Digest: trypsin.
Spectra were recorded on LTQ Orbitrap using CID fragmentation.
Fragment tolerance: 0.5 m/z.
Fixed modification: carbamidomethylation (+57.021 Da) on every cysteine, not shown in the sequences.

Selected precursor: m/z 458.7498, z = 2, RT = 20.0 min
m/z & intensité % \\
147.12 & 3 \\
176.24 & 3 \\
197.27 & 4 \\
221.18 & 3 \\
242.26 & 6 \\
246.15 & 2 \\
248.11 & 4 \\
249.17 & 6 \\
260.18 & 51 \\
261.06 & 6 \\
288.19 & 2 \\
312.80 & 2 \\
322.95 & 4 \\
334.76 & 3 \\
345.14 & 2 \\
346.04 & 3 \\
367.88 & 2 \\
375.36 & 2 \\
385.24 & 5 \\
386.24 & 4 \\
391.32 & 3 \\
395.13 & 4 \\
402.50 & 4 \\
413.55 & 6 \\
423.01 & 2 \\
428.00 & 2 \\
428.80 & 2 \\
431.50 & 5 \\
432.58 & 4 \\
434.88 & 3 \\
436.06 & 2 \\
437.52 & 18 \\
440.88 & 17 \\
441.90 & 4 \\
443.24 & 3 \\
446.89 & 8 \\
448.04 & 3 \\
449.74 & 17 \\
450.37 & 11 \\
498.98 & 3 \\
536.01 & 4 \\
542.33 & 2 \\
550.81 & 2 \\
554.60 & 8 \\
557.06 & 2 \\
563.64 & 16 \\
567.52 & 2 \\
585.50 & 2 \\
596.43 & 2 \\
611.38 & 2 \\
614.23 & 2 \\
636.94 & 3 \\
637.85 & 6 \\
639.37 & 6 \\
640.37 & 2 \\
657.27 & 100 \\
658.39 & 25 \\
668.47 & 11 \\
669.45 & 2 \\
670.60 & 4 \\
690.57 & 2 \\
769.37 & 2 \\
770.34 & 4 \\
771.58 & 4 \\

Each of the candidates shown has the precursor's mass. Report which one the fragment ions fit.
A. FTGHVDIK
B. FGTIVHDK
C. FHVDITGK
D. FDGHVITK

A = FTGHVDIK.

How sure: 99%
Fragment ions: 657.27: b6; 260.18: y2; 658.39: b6 isotope; 449.74: prec-H2O++; 668.47: y6; 242.26: y2-H2O; 249.17: b2; 639.37: b6-H2O; 770.34: b7; 221.18: a2; 147.12: y1; 443.24: b4; 769.37: y7; 611.38: y5; 288.19: b3-H2O; 375.36: y3; 640.37: b6-H2O isotope; 669.45: y6 isotope